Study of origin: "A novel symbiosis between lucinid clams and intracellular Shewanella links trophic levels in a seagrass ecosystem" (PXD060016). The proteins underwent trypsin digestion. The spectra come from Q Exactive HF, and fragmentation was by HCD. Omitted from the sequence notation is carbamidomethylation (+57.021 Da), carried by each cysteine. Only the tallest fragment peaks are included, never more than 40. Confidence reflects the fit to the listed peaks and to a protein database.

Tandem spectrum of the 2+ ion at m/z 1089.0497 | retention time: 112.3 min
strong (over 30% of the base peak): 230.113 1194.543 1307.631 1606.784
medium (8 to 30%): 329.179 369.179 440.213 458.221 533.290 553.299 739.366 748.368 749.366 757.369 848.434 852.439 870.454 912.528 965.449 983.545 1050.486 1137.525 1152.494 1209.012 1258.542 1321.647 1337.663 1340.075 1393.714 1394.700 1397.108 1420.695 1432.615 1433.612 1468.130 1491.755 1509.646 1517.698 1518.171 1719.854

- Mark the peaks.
  533.290 [y5], 749.366 [y7], 848.434 [y8], 1050.486 [y10], 1137.525 [y11], 1194.543 [y12], 1307.631 [y13], 1420.695 [y14], 1491.755 [y15], 1606.784 [y16], 1719.854 [y17], 458.221 [b5], 757.369 [b8], 870.454 [b9], 983.545 [b10], 369.179 [b4-H2O], 440.213 [b5-H2O], 553.299 [b6-H2O], 739.366 [b8-H2O], 852.439 [b9-H2O], 329.179 [int. LSGA]

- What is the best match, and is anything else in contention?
  * ELSGALDALLGSSDVSESADIK: 99%